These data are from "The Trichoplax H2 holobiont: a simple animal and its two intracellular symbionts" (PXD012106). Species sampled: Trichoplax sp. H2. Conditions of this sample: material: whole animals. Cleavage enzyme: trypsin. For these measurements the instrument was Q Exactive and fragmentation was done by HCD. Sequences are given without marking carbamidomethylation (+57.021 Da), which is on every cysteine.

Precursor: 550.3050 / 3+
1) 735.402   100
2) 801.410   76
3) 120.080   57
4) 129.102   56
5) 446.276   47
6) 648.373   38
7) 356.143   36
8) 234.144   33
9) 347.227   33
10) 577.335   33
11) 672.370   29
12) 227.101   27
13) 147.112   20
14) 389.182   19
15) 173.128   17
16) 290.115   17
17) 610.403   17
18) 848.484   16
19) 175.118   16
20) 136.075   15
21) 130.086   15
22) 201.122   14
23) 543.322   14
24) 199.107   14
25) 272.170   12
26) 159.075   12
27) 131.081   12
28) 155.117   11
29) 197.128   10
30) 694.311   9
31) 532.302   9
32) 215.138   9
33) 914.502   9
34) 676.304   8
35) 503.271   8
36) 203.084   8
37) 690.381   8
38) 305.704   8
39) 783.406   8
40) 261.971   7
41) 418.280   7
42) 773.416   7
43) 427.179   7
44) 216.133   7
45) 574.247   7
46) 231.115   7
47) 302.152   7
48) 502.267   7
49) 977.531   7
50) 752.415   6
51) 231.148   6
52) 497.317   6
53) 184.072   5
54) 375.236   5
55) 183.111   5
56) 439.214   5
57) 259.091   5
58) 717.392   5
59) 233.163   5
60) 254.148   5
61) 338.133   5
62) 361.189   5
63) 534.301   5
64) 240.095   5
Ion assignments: 147.112 y1 +K, 234.144 y2 +S, 347.227 y3 +L, 577.335 y5 +MV, 648.373 y6 +A, 735.402 y7 +S, 848.484 y8 +I, 977.531 y9 +E, 375.236 b3 +KVF, 446.276 b4 +A, 543.322 b5 +P, 272.170 b5++, 672.370 b6 +E, 801.410 b7 +E, 914.502 b8 +I, 129.102 y1-H2O, 130.086 y1-NH3, 216.133 y2-H2O, 215.138 y4-NH3++, 717.392 y7-H2O, 783.406 b7-H2O, 418.280 a4, 773.416 a7, 131.081 internal-SA-CO, 159.075 internal-SA, 173.128 internal-IS-CO, 183.111 internal-IS-H2O, 199.107 internal-PE-CO, 201.122 internal-IS, 203.084 internal-AM, 227.101 internal-PE, 231.115 internal-MV, 259.091 internal-EE, 290.115 internal-SAM, 302.152 internal-AMV, 338.133 internal-PEE-H2O, 356.143 internal-PEE, 389.182 internal-SAMV, 427.179 internal-APEE, 120.080 imm F
Leading candidate: KVFAPEEISAMVLSK
Reliability: 0.99
Runners-up: none close
Mods: none | Monoisotopic mass: 1647.8906 Da | Share of listed intensity explained: 82% | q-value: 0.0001 | Precursor neutral mass: 1647.893 Da